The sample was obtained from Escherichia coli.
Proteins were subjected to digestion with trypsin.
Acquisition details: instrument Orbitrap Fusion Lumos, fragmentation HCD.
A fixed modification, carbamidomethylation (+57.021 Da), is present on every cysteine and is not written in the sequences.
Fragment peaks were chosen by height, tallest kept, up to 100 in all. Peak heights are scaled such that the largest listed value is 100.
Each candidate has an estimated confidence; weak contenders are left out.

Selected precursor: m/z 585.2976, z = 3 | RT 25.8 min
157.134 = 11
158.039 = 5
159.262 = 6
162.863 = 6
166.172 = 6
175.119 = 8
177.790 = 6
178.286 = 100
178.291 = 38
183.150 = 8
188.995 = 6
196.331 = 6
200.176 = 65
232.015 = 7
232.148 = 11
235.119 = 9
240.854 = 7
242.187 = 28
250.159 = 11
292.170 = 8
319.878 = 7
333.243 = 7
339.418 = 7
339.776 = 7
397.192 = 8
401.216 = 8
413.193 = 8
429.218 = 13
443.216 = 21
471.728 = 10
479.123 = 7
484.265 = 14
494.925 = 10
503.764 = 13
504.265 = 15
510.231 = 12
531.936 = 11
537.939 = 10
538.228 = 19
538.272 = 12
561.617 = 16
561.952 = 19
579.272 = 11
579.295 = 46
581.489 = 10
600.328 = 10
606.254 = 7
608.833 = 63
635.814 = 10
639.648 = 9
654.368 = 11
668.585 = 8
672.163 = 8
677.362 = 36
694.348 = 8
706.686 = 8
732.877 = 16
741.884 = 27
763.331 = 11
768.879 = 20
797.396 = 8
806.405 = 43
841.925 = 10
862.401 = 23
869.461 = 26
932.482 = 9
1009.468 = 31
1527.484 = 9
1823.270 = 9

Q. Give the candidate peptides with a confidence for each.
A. AAEEHPLHGGTGIAHTR
Assignment confidence: very strong, 99%

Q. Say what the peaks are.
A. 175.119 y1 | 443.216 b8^2 | 471.728 b9^2 | 484.265 y4 | 494.925 y14^3 | 503.764 y10^2 | 504.265 y10^2 iso1 | 510.231 a5 | 537.939 y15^3 | 538.228 b5 | 538.272 y15^3 iso1 | 561.617 y16^3 | 561.952 y16^3 iso1 | 579.272 b12^2 | 579.295 precursor-H2O^3 | 608.833 y12^2 | 635.814 b13^2 | 654.368 y6 | 677.362 y13^2 | 732.877 y14-H2O^2 | 741.884 y14^2 | 797.396 y15-H2O^2 | 806.405 y15^2 | 841.925 y16^2 | 869.461 y9